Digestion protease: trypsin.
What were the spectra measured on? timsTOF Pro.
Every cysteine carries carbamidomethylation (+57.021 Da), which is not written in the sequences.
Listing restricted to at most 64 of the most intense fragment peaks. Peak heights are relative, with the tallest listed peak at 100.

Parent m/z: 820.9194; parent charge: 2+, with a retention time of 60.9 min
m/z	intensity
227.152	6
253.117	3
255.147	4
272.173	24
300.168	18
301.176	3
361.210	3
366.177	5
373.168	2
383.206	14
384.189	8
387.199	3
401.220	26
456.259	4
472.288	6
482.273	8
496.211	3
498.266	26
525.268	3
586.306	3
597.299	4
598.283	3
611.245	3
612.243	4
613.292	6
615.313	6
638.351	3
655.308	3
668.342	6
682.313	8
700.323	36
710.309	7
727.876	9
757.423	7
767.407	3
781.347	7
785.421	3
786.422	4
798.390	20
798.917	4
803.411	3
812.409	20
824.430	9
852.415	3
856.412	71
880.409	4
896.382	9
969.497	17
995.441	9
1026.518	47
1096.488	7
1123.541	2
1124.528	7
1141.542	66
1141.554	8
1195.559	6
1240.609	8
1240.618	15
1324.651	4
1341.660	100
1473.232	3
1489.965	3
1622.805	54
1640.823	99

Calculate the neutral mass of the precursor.
1639.824 Da, from (m/z − 1.00728) × 2.

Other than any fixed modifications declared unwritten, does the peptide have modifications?
Modifications to report: none.

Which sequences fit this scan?
WITVDGLGVSDHDVK
Assignment confidence: 0.99

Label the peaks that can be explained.
361.210 -> y3 +DVK; 498.266 -> y4 +H; 613.292 -> y5 +D; 700.323 -> y6 +S; 856.412 -> y8 +GV; 969.497 -> y9 +L; 1026.518 -> y10 +G; 1141.554 -> y11 +D; 1240.618 -> y12 +V; 1341.660 -> y13 +T; 727.876 -> y14 2+ +I; 300.168 -> b2 +WI; 401.220 -> b3 +T; 615.313 -> b5 +VD; 785.421 -> b7 +GL; 682.313 -> y6-H2O; 1123.541 -> y11-H2O; 1124.528 -> y11-NH3; 383.206 -> b3-H2O; 482.273 -> b4-H2O; 597.299 -> b5-H2O; 767.407 -> b7-H2O; 824.430 -> b8-H2O; 272.173 -> a2; 757.423 -> a7; 812.409 -> precursor-NH3 2+; 1640.823 -> precursor; 373.168 -> int TVDG